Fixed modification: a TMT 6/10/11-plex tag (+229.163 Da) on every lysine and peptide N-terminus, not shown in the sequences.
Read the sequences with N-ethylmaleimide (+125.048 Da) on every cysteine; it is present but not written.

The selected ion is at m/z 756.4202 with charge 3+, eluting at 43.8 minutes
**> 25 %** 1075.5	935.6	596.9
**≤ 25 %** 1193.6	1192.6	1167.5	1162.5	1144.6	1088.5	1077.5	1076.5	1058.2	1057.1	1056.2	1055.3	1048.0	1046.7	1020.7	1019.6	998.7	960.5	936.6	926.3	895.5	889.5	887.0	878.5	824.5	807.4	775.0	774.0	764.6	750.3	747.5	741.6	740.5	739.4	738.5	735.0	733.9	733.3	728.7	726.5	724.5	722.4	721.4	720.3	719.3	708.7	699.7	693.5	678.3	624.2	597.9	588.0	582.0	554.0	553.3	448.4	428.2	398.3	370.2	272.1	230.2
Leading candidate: PAPPEPAADSPLAGPLERPR (confidence 99%)
Chemical formula: C98[13C]4H164N27[15N]O30; Calculated monoisotopic mass: 2266.2273 Da; Mass error: +5.1 ppm; Organism: Mus musculus; Residues the ladder does not order: P1-A2, P4-E5, P6-A7, P11-L12, G14-E17, P19-R20
Assigned peaks:
272.1,y(2)
428.2,y(3)
824.5,y(7)
895.5,y(8)
1192.6,y(11)
596.9,y(11)++
774.0,y(15)++
887.0,y(17)++
935.6,y(18)++
398.3,b(2)
721.4,b(5)
889.5,b(7)
960.5,b(8)
1075.5,b(9)
1162.5,b(10)
807.4,y(7)-NH3
1144.6,b(10)-H2O
370.2,a(2)
678.3,b(12)-H2O++ or b(12)-NH3++
1076.5,b(9) isotope
1193.6,y(11) isotope

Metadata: The sample was obtained from Mus musculus. Digestion protease: trypsin. Fragmentation by CID; spectra measured on LTQ Orbitrap Velos. Fragment tolerance: 0.5 m/z.